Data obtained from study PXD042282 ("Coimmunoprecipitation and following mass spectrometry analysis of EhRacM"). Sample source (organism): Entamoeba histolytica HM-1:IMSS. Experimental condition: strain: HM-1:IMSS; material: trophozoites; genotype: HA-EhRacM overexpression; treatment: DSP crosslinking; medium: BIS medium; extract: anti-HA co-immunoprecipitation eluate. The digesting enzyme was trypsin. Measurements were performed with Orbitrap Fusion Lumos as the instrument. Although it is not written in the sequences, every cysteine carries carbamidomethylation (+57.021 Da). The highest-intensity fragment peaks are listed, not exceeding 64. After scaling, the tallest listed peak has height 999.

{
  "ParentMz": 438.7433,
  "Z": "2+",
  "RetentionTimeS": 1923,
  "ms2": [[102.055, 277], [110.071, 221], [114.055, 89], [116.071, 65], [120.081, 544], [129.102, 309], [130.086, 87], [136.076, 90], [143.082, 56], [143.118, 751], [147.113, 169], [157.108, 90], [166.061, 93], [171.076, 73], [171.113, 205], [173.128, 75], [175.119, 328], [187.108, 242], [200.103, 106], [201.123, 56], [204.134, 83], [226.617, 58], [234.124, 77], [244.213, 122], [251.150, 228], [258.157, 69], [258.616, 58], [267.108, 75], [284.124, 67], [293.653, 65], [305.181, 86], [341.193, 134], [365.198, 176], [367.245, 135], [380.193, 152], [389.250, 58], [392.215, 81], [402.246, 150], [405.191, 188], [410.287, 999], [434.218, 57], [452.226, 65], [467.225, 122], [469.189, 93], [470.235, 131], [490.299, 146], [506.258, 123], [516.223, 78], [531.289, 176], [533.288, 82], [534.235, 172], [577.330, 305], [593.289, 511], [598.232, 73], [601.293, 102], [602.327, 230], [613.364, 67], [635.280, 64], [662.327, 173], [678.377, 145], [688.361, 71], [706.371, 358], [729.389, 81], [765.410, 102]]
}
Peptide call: GLLSNSTGK - 99%
Modifications: none; Elemental formula: C36H65N11O14; Calculated monoisotopic mass: 875.4712 Da; Error: +0.9 ppm; Bonds covered: 7 of 8; Protein: Cullin, putative (EHI_118180, C4LZ01); Location: 614-622; Species: Entamoeba histolytica; Precursor neutral mass: 875.472 Da
Assignments:
ion	m/z
y1 +K	147.113
y2 +G	204.134
y3 +T	305.181
y4 +S	392.215
y5 +N	506.258
y6 +S	593.289
y7 +L	706.371
b2 +GL	171.113
y1-18	129.102
y1-17	130.086
y2-17	187.108
y7-18	688.361
a2	143.118
Likely also present: LHESFTEM[Oxidation]M[Oxidation]R [z=3] - y1 175.119, b2 251.150, b3 380.193, b4 467.225, y3 469.189, y4 598.232